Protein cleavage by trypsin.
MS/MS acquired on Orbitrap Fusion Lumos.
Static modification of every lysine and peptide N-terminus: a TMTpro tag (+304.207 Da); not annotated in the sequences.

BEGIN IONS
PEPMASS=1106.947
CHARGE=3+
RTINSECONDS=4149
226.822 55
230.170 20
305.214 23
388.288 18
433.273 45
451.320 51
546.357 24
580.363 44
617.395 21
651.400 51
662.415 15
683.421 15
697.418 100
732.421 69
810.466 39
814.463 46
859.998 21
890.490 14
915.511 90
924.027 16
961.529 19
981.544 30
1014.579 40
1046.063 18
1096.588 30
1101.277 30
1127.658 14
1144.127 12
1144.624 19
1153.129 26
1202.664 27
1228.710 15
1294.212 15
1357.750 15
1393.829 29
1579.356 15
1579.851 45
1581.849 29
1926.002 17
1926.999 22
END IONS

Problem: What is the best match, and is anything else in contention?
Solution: QLADGTAKPEVQDETLVTYAEK
How sure: high, 99%

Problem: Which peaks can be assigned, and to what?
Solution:
697.418,b8++
915.511,y5
732.421,b4
651.400,y3
451.320,y1
814.463,y4
433.273,b1
580.363,y2
1014.579,y6
810.466,b10++
1101.277,precursor-NH3+++
1096.588,b15++
981.544,b13++
1393.829,b8
1202.664,b17++
1153.129,b16++
546.357,b2
305.214,whole tag
1926.999,y14 M+1
617.395,b3
859.998,b11++
961.529,b7
1144.624,b16-NH3++
1046.063,b14++
1926.002,y14
924.027,b12++
1357.750,y9
1294.212,y18++
1228.710,y8
662.415,int. GTAK
1127.658,y7
890.490,b6
1144.127,b16-H2O++

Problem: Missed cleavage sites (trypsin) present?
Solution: Count: 0.

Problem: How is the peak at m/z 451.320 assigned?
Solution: What appears at m/z 451.320 is y1, namely the last residue (K), charge 1+.

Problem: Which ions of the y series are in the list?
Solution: y1, y2, y3, y4, y5, y6, y7, y8, y9, y14 and y18.

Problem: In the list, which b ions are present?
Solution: b1, b2, b3, b4, b6, b7, b8, b10, b11, b12, b13, b14, b15, b16 and b17.